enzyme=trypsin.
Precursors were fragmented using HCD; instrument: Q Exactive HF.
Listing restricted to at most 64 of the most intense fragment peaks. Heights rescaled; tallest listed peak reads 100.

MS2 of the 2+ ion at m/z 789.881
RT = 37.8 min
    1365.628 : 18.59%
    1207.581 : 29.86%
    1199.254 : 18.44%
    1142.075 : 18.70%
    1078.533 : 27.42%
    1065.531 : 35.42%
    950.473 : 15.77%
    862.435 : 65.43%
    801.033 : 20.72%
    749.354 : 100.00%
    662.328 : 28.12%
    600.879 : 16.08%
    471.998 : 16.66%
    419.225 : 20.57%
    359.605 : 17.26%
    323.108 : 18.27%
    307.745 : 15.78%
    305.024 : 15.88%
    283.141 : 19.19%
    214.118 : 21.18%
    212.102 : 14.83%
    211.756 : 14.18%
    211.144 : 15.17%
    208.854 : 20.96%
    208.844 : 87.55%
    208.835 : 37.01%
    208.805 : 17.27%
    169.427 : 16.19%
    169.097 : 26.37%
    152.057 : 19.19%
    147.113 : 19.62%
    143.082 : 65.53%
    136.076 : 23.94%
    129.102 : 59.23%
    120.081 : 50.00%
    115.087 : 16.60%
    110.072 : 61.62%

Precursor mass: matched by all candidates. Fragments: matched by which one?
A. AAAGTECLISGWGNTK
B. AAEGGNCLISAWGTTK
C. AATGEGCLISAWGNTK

A: AAAGTECLISGWGNTK. Count the b and y ions that match: 10 for A, 2 for B and 3 for C.

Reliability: confident, 99%
Peak identities:
m/z 749.354: y7
m/z 143.082: b2
m/z 862.435: y8
m/z 129.102: y1-H2O
m/z 1207.581: y11
m/z 662.328: y6
m/z 1078.533: y10
m/z 214.118: b3
m/z 419.225: y4
m/z 147.113: y1
m/z 1365.628: y13
m/z 115.087: a2